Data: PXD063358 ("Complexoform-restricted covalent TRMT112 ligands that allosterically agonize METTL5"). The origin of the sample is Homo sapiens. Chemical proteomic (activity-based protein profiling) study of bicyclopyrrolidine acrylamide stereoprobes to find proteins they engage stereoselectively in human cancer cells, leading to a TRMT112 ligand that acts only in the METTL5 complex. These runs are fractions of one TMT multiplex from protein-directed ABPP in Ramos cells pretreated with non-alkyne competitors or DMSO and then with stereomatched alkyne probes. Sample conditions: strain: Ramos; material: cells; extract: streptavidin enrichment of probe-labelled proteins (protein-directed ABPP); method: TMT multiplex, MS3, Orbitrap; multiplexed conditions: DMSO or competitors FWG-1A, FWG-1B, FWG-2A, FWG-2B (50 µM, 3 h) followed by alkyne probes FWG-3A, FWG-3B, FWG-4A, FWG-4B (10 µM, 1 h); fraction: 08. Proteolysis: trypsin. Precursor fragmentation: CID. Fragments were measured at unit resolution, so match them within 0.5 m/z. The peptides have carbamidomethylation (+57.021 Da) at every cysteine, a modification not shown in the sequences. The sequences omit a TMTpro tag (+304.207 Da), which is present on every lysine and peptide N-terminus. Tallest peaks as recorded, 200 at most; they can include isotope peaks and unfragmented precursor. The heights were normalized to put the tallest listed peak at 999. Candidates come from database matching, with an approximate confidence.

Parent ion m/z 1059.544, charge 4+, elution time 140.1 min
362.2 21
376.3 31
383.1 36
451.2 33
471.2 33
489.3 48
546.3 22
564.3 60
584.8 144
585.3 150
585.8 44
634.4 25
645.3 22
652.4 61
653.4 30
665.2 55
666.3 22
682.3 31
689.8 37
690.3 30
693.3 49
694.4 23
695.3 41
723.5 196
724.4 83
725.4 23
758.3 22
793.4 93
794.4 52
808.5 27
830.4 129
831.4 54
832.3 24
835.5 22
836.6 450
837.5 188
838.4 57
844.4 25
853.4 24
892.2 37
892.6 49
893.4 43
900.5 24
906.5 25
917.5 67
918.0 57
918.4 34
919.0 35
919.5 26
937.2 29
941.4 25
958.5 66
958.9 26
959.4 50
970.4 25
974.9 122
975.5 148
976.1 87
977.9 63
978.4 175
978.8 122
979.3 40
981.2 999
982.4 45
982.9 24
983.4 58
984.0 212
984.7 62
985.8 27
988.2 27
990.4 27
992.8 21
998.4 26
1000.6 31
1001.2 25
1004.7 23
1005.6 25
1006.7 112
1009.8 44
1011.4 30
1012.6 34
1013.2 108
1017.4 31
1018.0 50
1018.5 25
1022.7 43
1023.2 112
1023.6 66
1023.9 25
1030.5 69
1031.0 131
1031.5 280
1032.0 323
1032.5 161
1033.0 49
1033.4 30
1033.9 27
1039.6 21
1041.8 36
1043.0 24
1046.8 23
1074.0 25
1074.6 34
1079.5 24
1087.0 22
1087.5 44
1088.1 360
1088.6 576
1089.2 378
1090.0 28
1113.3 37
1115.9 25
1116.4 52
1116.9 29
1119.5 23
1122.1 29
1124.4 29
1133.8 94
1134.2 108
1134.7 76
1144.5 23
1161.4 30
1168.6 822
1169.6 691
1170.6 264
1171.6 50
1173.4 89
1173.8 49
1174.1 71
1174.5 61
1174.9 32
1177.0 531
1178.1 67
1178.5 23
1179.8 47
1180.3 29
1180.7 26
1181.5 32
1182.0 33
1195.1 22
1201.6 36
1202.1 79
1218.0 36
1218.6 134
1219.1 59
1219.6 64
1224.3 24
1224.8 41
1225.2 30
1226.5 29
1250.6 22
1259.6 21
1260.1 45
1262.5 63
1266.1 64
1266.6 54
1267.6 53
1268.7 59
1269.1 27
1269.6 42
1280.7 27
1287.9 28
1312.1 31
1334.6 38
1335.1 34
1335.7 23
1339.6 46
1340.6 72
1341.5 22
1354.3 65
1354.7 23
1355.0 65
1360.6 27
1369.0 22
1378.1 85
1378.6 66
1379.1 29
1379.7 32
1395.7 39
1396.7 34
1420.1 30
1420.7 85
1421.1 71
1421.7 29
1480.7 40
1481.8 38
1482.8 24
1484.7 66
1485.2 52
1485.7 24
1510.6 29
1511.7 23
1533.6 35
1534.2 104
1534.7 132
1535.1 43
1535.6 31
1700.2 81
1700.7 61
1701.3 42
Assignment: ALYAIPGLDYVSHEDILPYTSTDQ[+0.9840]VPIQHELFER, probability 0.45; alternatively ALYAIPGLDYVSHEDILPYTSTDQVPIQHELFER via the M+1 peak, probability 0.05
Deamidation and a 13C precursor both add about 1 Da.
Fragment assignments (best match):
y3+	451.2
y4+	564.3
y5+	693.3
y6+	830.4
y7+	958.5
y9+	1168.6
y9++	585.3
y17++	1031.0
y23++	1378.1
y25+++	1006.7
y29++	1700.2
y29+++	1134.2
b1+	376.3
b2+	489.3
b3+	652.4
b4+	723.5
b5+	836.6
b15++	975.5
b16++	1032.0
b17++	1088.6
b23++	1420.7
b25++	1534.7
b9+ or b19++	1218.6
b3+ isotope	653.4
y5+ isotope	694.4
b4+ isotope	724.4
y6+ isotope	831.4
b5+ isotope	837.5
y9+ isotope	1169.6